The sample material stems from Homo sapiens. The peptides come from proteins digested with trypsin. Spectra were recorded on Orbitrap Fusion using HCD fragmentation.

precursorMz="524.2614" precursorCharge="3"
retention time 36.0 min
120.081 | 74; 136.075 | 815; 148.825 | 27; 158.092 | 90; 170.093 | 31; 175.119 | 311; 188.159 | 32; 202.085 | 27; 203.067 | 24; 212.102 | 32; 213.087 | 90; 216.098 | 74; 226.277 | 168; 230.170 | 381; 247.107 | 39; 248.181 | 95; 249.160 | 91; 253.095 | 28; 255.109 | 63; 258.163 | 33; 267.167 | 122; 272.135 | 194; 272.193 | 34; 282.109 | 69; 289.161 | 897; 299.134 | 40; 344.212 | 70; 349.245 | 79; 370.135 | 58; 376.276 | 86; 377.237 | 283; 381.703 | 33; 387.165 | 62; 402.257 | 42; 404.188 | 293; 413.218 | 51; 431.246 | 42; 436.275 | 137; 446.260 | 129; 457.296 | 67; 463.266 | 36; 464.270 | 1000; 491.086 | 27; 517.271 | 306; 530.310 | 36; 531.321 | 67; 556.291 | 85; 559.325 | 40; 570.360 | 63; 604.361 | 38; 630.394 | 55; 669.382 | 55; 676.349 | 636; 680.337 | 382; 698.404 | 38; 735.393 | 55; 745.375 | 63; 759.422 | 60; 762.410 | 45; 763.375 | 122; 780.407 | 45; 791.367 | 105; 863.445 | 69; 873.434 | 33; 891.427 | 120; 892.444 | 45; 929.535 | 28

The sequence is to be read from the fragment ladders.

The uncharged mass of the precursor at m/z 524.2614 (3+) is 1569.762 Da.

From the C-terminus, the y series, with water plus one proton (19.018) as its origin:
y1 175.119: +156.101 = R
y2 289.161: +114.042 = N
y3 404.188: +115.027 = D
y4 517.271: +113.083 = L/I
y5 680.337: +163.066 = Y
MH+ exceeds the last y ion by 890.43, corresponding to a gap (residues unknown)

b ladder as read from the N-terminus, with a proton (1.007) as the base:
b1 377.237: +376.230 = F with the terminal +229.16
b2 464.270: +87.033 = S
b4 676.349: +212.079 = a mass that would fit D + P
b5 763.375: +87.026 = S

b 763.375 plus y 680.337 differs from the neutral mass plus two protons by 128.06 = Q

The steps fix [TMT6plex]-FS[212.079 Da]SQYLDNR, where a mass stands for residues that they leave open. Each L may be isoleucine.

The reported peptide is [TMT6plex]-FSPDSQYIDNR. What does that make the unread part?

212.079 Da is PD, whose residues add up to 212.080.
Calculated mass 1569.763 Da; observed 1569.762 Da.

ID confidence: 99%
Peak annotations: 175.119 y1, 289.161 y2, 404.188 y3, 517.271 y4, 680.337 y5, 377.237 b1, 464.270 b2, 676.349 b4, 763.375 b5, 158.092 y1-NH3, 272.135 y2-NH3, 387.165 y3-NH3, 791.367 y6-NH3, 446.260 b2-H2O, 745.375 b5-H2O, 873.434 b6-H2O, 349.245 a1, 436.275 a2, 203.067 int(DS), 213.087 int(PD), 216.098 int(SQ), 120.081 imm. F, 136.075 imm. Y, 230.170 intact tag